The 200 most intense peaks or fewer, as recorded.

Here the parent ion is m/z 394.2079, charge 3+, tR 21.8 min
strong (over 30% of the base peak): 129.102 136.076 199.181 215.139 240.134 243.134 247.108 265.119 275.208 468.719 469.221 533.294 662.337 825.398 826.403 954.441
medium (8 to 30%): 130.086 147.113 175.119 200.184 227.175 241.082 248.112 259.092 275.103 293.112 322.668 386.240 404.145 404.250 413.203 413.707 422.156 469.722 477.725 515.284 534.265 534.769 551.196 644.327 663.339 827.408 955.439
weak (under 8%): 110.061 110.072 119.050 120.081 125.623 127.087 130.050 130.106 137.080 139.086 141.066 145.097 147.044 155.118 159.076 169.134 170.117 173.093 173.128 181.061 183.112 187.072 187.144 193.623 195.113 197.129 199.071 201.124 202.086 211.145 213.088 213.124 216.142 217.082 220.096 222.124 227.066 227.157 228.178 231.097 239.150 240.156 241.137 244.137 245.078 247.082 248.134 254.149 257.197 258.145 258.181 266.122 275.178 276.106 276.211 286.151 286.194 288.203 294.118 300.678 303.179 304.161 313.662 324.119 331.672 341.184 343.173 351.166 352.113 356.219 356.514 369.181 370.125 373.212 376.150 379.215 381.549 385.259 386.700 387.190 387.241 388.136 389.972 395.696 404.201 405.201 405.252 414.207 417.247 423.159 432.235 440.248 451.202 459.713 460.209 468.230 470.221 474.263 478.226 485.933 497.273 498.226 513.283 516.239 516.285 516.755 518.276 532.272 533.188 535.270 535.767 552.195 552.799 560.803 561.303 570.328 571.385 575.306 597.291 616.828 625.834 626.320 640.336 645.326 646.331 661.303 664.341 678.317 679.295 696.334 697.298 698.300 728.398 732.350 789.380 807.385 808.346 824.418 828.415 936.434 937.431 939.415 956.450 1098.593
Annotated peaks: [(129.102, "y1-H2O+"), (130.086, "y1-NH3+"), (130.106, "y1-H2O+ 13C"), (136.076, "immonium Y"), (137.080, "immonium Y 13C"), (147.113, "y1+"), (199.181, "a2+"), (200.184, "a2+ 13C"), (215.139, "int. LE-CO"), (216.142, "int. LE-CO 13C"), (227.175, "b2+"), (228.178, "b2+ 13C"), (231.097, "int. EE-CO"), (241.082, "int. EE-H2O"), (243.134, "int. LE"), (244.137, "int. LE 13C"), (257.197, "y2-H2O+"), (258.145, "y4-H2O++"), (258.181, "y2-NH3+"), (259.092, "int. EE"), (265.119, "int. EY-CO"), (266.122, "int. EY-CO 13C"), (275.103, "int. EY-H2O"), (275.208, "y2+"), (276.106, "int. EY-H2O 13C"), (276.211, "y2+ 13C"), (293.112, "int. EY"), (294.118, "int. EY 13C"), (322.668, "y5-H2O++"), (331.672, "y5++"), (356.219, "b3+"), (356.514, "y8+++"), (370.125, "int. EEQ[+0.9840]-H2O"), (386.240, "y3-H2O+"), (387.190, "int. EQ[+0.9840]K"), (387.241, "y3-H2O+ 13C"), (388.136, "int. EEQ[+0.9840]"), (404.145, "int. EYE-H2O"), (404.201, "y6-H2O++"), (404.250, "y3+"), (405.252, "y3+ 13C"), (413.203, "y6++"), (413.707, "y6++ 13C"), (414.207, "y6++ 13C2"), (422.156, "int. EYE"), (423.159, "int. EYE 13C"), (468.719, "y7-H2O++"), (469.221, "y7-H2O++ 13C"), (469.722, "y7-H2O++ 13C2"), (470.221, "y7-H2O++ 13C3"), (477.725, "y7++"), (478.226, "y7++ 13C"), (515.284, "y4-H2O+"), (516.285, "y4-H2O+ 13C"), (533.294, "y4+"), (534.265, "y8++"), (534.769, "y8++ 13C"), (535.270, "y8++ 13C2"), (535.767, "y8++ 13C3"), (551.196, "int. EYEE"), (552.195, "int. EYEE 13C"), (644.327, "y5-H2O+"), (645.326, "y5-H2O+ 13C"), (646.331, "y5-H2O+ 13C2"), (662.337, "y5+"), (663.339, "y5+ 13C"), (664.341, "y5+ 13C2"), (807.385, "y6-H2O+"), (825.398, "y6+"), (826.403, "y6+ 13C"), (827.408, "y6+ 13C2"), (828.415, "y6+ 13C3"), (936.434, "y7-H2O+"), (937.431, "y7-H2O+ 13C"), (954.441, "y7+"), (955.439, "y7+ 13C"), (956.450, "y7+ 13C2")]
Likeliest peptide: ILEYEEQ[+0.9840]KK
Confidence: 99%
PTMs: deamidation on Q7
Precursor mass error: -0.4 ppm
Share of listed intensity explained: 79%
From protein: DENN domain-containing protein 2D (DENND2D, Q9H6A0)
Location: 453-461
Protein's organism: Homo sapiens

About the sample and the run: Taxonomy: Homo sapiens. Digestion was done with trypsin. Tandem mass spectra were obtained by HCD.